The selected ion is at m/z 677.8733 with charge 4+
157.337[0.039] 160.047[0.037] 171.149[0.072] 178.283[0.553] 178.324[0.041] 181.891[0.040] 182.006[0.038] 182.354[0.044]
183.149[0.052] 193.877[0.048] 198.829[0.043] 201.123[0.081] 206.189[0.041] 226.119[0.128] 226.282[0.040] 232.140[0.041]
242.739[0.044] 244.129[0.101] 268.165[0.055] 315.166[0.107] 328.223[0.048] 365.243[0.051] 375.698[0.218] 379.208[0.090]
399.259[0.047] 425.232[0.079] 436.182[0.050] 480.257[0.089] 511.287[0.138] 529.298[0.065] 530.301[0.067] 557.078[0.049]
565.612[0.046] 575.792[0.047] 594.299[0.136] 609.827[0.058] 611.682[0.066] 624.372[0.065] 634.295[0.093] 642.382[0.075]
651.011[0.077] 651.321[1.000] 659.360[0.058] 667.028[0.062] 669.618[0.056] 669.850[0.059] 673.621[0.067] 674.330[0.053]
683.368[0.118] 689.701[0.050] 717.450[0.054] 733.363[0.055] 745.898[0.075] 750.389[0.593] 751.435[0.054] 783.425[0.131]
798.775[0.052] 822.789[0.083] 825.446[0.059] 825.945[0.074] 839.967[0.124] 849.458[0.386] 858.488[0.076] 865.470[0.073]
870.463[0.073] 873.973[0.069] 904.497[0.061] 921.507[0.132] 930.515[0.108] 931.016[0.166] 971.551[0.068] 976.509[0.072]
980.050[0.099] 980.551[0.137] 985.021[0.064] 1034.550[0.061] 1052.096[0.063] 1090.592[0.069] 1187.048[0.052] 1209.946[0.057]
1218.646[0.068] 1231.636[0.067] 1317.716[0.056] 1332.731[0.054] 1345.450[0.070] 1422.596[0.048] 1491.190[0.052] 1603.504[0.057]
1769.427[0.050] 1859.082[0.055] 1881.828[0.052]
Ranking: {"GSVATLLVQTGTLHVGDPIVVGNTFGR": "99%"}
PTMs: none
Monoisotopic mass: 2707.4657 Da
Intensity explained: 56%
Source protein: Translation initiation factor IF-2 (infB, P17889)
Protein positions: 407-433
Taxon: Bacillus subtilis
Measured neutral mass: 2707.464 Da
Annotated peaks: b3-H2O at 226.119, y2 at 232.140, b3 at 244.129, b4 at 315.166, internal-TLL at 328.223, y7^2 at 375.698, y3 at 379.208, internal-ATLL at 399.259, y8^2 at 425.232, y4 at 480.257, b6-H2O at 511.287, b6 at 529.298, y10^2 at 530.301, y5 at 594.299, b7-H2O at 624.372, y6-NH3 at 634.295, b7 at 642.382, y6 at 651.321, precursor-NH3^4 at 673.621, y20^3 at 689.701, y7-NH3 at 733.363, y7 at 750.389, y23^3 at 798.775, b17^2 at 825.446, b17^2 isotope at 825.945, y8 at 849.458, b18^2 at 873.973, b19-H2O^2 at 921.507, b19^2 at 930.515, b19^2 isotope at 931.016, b20^2 at 980.050, b20^2 isotope at 980.551, y21^2 at 1090.592, y12 at 1231.636, y26-NH3^2 at 1317.716

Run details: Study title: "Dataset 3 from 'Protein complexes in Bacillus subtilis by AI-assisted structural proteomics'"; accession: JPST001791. The sample comes from Bacillus subtilis subsp. subtilis str. 168. Experimental condition: strain: 168; material: cells, soluble proteome; treatment: in-cell crosslinking with DSSO; extract: crosslinked peptides enriched by cation exchange and size exclusion chromatography. For digestion, trypsin was used. Instrument = Orbitrap Fusion Lumos.